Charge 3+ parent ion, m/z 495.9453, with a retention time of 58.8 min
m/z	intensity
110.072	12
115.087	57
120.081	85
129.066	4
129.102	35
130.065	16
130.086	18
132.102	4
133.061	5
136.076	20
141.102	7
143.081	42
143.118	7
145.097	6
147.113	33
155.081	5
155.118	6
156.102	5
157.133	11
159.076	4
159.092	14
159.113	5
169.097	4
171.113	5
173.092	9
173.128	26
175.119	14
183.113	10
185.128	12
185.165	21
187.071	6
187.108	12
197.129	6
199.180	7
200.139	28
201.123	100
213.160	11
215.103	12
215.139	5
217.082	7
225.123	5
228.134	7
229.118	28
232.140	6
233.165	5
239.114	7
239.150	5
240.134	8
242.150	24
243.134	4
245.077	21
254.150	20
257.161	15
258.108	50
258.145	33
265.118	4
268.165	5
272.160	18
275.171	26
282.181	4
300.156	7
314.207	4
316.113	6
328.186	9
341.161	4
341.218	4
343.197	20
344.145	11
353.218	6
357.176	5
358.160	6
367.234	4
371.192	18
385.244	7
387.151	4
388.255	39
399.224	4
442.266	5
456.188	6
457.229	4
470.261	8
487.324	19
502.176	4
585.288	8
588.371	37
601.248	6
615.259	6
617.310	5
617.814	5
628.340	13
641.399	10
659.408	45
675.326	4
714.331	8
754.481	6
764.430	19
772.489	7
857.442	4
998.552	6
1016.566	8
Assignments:
y1 +K 147.113
y2 +Q 275.171
y3 +I 388.255
y4 +V 487.324
y5 +T 588.371
y6 +A 659.408
y7 +L 772.489
y9 +N[Deamidated]E 1016.566
b2 +AA 143.081
b3 +D 258.108
b4 +I 371.192
b5 +V 470.261
b6 +N[Deamidated] 585.288
b7 +E 714.331
y1-H2O 129.102
y1-NH3 130.086
y2-H2O 257.161
y2-NH3 258.145
y6-H2O 641.399
y7-H2O 754.481
y8-H2O 2+ 442.266
y9-H2O 998.552
a2 115.087
a4 343.197
int(ATV-H2O) 254.150
int(ATV) 272.160
int(ADI) 300.156
int(TVI) 314.207
int(DIV) 328.186
int(VIQ) 341.218
int(VN[Deamidated]E) 344.145
int(N[Deamidated]EL) 358.160
int(LATV) 385.244
int(ADIV) 399.224
int(IVN[Deamidated]E) 457.229
Proposed sequence: AADIVN[Deamidated]ELATVIQK [high]
Chemical formula: C65H112N16O23
Calculated mass: 1484.8086 Da
Mass error: +3.7 ppm
Share of listed intensity explained: 47%
Protein: non-specific protein-tyrosine kinase (Cthe_1363, A3DF66)
Order not shown by the fragments: none

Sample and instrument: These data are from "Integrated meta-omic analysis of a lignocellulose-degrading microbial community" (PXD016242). Recorded for this sample: organism: SEM1b microbial consortium (Ruminiclostridium thermocellum, Coprothermobacter proteolyticus, Methanothermobacter thermautotrophicus and others); material: cells from culture; medium: spruce cellulose medium; time: 23 h. Proteins were digested with trypsin. How were the spectra acquired? On Q Exactive, using HCD.